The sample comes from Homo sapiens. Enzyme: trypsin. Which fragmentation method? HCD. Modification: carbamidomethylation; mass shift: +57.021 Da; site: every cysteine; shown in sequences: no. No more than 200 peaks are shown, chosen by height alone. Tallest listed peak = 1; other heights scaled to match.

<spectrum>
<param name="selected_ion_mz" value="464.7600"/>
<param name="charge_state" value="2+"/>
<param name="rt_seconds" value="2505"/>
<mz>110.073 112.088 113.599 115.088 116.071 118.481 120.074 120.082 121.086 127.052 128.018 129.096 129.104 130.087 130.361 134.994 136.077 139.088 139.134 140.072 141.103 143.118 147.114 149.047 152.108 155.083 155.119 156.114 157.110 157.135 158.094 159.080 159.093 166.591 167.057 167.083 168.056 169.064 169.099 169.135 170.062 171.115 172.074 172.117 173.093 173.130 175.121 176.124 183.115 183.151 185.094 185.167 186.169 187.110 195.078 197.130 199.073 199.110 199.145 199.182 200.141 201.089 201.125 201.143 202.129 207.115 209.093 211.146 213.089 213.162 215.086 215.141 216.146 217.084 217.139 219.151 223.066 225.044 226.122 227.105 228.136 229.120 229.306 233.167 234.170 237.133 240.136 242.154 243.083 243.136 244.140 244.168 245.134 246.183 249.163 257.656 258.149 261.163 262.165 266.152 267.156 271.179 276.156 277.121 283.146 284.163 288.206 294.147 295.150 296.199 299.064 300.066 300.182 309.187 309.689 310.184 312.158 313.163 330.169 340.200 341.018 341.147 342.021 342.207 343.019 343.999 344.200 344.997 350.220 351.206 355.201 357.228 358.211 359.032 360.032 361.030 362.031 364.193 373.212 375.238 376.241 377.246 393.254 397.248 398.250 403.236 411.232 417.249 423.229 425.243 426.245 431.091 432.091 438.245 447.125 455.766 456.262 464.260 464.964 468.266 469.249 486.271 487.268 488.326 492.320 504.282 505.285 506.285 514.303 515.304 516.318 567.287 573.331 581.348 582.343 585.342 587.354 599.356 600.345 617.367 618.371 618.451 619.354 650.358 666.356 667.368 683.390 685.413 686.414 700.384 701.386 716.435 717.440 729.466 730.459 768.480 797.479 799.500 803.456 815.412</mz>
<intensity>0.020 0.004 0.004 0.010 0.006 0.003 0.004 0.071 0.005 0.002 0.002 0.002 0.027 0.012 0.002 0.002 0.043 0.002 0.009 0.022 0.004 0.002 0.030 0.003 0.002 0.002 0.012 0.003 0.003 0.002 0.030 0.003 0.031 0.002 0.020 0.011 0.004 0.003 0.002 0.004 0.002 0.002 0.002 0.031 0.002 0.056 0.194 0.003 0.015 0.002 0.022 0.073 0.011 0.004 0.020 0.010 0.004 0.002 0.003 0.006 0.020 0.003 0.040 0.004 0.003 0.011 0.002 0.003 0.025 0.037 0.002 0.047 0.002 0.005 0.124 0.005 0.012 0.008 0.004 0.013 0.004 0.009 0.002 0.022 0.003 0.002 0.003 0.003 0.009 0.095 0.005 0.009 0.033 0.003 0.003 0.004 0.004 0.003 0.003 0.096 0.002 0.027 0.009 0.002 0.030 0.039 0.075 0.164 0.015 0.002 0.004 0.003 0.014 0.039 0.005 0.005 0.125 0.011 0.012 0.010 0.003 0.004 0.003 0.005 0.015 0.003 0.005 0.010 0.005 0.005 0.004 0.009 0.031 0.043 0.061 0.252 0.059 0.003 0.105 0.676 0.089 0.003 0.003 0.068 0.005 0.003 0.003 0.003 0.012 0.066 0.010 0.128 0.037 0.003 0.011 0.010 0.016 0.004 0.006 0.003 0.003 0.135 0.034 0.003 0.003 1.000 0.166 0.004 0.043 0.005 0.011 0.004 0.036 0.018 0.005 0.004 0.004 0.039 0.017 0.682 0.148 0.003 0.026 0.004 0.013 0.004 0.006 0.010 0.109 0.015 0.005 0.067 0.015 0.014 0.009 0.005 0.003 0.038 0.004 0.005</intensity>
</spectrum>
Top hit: [Gln->pyro-Glu]-QTVLESIR
P(correct): 0.99
Runners-up: nothing close
Mods: cyclisation to pyroglutamate on the N-terminus
Formula: C40H69N11O14
Explained intensity: 67%
Bond coverage: 6 of 7
Precursor neutral mass: 927.505 Da
Residues whose order the peaks leave open: Q1-T2
Annotated peaks: R-NH3 immonium 112.088, y1-H2O+ 157.110, y1-NH3+ 158.094, int. TV-CO 173.130, y1+ 175.121, y1+ 13C 176.124, int. TV-H2O 183.115, a2+ 185.094, int. VL-CO 185.167, int. VL-CO 13C 186.169, b2-H2O+ 195.078, int. ES-H2O 199.073, int. TV 201.125, int. TV 13C 202.129, b2+ 213.089, int. VL 213.162, int. LE-CO 215.141, int. LE-CO 13C 216.146, int. ES 217.084, int. LE 243.136, int. LE 13C 244.140, y2-NH3+ 271.179, a3+ 284.163, y2+ 288.206, b3-H2O+ 294.147, b3-H2O+ 13C 295.150, y5-H2O++ 300.182, y5++ 309.187, y5++ 13C 309.689, b3+ 312.158, b3+ 13C 313.163, int. LES 330.169, int. VLE 342.207, y3-H2O+ 357.228, y3-NH3+ 358.211, y3+ 375.238, y3+ 13C 376.241, y3+ 13C2 377.246, a4+ 397.248, a4+ 13C 398.250, b4+ 425.243, b4+ 13C 426.245, y4-H2O+ 486.271, y4+ 504.282, y4+ 13C 505.285, y4+ 13C2 506.285, y5-H2O+ 599.356, y5-NH3+ 600.345, y5+ 617.367, y5+ 13C 618.371, y6+ 716.435, y6+ 13C 717.440